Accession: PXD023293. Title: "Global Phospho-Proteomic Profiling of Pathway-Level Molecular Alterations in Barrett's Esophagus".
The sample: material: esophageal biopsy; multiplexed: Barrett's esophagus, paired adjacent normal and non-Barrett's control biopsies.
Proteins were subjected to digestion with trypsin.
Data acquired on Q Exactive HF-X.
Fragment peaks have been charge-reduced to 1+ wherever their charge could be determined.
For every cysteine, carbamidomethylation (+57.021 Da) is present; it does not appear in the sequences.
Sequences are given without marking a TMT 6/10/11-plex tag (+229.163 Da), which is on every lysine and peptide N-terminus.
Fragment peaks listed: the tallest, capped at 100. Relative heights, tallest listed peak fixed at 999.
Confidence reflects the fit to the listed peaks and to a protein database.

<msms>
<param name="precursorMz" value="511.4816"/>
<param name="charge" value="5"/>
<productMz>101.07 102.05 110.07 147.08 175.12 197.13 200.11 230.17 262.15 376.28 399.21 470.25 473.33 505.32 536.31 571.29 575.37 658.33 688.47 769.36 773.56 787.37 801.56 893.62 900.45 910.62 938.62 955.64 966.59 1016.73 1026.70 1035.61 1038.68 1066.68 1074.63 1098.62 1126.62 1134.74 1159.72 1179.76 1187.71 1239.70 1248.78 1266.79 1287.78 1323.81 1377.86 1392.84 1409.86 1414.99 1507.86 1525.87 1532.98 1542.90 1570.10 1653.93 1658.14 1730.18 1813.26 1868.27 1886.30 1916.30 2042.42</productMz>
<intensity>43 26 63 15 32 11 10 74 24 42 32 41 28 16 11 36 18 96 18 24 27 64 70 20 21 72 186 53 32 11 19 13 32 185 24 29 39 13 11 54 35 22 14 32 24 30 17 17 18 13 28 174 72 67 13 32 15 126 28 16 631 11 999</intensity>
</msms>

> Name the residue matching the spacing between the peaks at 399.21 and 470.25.
Observed difference: 71.04. Matching residue: alanine (A). Residue mass: 71.04.

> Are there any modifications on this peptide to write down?
Negative.

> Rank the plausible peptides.
1. TKLHQLSGSDQLESTAHSR (0.99)

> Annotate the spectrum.
175.12 → y1
262.15 → y2
399.21 → y3
200.11 → y3^2
470.25 → y4
571.29 → y5
658.33 → y6
787.37 → y7
900.45 → y8
688.47 → b2
801.56 → b3
938.62 → b4
1066.68 → b5
1179.76 → b6
1266.79 → b7
1323.81 → b8
1525.87 → b10
1653.93 → b11
769.36 → y7-H2O
1248.78 → b7-H2O
1392.84 → b9-H2O
1507.86 → b10-H2O
773.56 → a3
910.62 → a4
1038.68 → a5
101.07 → Q immonium
102.05 → E immonium
110.07 → H immonium
230.17 → cleaved tag

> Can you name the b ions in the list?
b2, b3, b4, b5, b6, b7, b8, b10 and b11.